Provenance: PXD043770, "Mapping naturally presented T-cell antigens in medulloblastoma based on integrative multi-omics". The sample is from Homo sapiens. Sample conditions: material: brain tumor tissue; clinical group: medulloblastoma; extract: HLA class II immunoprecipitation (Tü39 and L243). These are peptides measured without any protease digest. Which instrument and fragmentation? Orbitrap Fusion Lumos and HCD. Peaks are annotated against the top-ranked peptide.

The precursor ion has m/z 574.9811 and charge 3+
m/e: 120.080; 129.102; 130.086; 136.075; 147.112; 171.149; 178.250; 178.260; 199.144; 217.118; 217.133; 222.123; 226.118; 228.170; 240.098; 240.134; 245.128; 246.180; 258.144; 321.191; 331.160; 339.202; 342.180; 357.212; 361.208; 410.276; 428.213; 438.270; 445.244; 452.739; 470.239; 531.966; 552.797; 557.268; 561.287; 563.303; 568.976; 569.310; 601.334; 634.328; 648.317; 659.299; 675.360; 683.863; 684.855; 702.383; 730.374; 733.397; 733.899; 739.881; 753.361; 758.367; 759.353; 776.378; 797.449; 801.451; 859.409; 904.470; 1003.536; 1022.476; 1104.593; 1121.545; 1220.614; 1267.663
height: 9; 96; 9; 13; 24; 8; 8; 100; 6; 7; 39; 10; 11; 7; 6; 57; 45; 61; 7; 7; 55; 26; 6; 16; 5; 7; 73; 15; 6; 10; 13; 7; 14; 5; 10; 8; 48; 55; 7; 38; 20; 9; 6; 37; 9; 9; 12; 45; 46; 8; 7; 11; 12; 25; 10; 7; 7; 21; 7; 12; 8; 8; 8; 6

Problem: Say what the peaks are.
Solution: 129.102 -> y1-H2O; 130.086 -> y1-NH3; 136.075 -> immonium Y; 147.112 -> y1; 171.149 -> internal VV-CO; 199.144 -> internal VV; 228.170 -> y2-H2O; 240.134 -> b2-H2O; 246.180 -> y2; 258.144 -> b2; 339.202 -> b3-H2O; 357.212 -> b3; 361.208 -> y3; 438.270 -> b4-H2O; 452.739 -> y8++; 531.966 -> y14+++; 552.797 -> y10++; 561.287 -> y5; 568.976 -> parent-H2O+++; 569.310 -> parent-H2O+++ isotope; 601.334 -> b5-H2O; 634.328 -> y11++; 648.317 -> y6; 683.863 -> y12++; 702.383 -> b6-H2O; 730.374 -> b13-H2O++; 733.397 -> y13++; 733.899 -> y13++ isotope; 758.367 -> y7-H2O; 759.353 -> y7-NH3; 776.378 -> y7; 797.449 -> y14++; 801.451 -> b7-H2O; 904.470 -> y8; 1003.536 -> y9; 1104.593 -> y10

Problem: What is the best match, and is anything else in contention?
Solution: EKVVYTVKQSAEDVK
Probability correct: 99%